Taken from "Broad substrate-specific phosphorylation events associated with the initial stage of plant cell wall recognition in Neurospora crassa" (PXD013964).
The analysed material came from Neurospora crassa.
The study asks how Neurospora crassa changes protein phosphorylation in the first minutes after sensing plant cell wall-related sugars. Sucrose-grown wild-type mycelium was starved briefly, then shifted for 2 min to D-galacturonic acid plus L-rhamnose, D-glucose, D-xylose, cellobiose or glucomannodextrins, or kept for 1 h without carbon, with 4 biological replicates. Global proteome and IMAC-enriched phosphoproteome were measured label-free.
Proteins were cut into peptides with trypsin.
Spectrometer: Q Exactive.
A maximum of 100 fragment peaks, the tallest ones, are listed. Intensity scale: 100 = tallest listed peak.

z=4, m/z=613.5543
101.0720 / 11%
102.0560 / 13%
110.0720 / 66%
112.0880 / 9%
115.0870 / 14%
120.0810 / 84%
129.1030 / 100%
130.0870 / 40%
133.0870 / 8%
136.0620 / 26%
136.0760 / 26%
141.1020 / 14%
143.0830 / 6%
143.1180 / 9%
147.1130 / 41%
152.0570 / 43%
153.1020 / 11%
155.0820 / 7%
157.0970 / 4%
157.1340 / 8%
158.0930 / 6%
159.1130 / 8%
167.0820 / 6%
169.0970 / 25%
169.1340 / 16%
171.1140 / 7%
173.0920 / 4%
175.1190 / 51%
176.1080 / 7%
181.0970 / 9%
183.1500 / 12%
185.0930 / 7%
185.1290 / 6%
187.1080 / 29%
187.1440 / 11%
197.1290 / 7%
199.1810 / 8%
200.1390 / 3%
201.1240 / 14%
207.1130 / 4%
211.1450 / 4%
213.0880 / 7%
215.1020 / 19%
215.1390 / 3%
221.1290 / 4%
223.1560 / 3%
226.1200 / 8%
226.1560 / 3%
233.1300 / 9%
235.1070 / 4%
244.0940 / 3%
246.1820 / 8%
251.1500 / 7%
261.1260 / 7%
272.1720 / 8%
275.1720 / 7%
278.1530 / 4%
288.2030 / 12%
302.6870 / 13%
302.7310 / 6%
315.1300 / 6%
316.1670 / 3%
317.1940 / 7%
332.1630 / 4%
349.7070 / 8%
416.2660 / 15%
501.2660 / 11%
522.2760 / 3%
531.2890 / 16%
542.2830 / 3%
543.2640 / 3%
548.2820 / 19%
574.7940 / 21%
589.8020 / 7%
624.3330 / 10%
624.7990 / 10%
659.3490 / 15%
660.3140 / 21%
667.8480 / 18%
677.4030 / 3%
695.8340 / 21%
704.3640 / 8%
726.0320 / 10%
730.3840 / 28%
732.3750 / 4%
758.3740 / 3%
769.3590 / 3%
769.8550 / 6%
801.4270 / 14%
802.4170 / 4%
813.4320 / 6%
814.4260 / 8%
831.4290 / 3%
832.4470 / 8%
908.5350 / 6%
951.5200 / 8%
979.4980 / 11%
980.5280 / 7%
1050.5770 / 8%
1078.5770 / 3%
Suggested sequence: VKADRDESSPYAAM[+15.9949]LAAQDVAAR
Estimated probability: 0.99
Molecular formula: C102H167N31O37S | Intensity explained: 24% | Cleavages seen: 13 of 22 | Observed mass: 2450.188 Da
What each peak is: imm Q at 101.0720, imm E at 102.0560, imm R-NH3 at 112.0880, imm Y at 136.0760, b_3-H2O++ at 141.1020, y_1-NH3+ at 158.0930, y_1+ at 175.1190, b_2-NH3+ at 211.1450, internal AQD at 315.1300, y_3+ at 317.1940, internal PYA at 332.1630, y_4+ at 416.2660, y_10-H2O++ at 522.2760, y_5+ at 531.2890, b_10++ at 543.2640, b_11++ at 624.7990, y_6+ at 659.3490, b_12++ at 660.3140, b_13++ at 695.8340, y_7+ at 730.3840, y_14++ at 732.3750, b_14++ at 769.3590, b_14++ isotope at 769.8550, y_8+ at 801.4270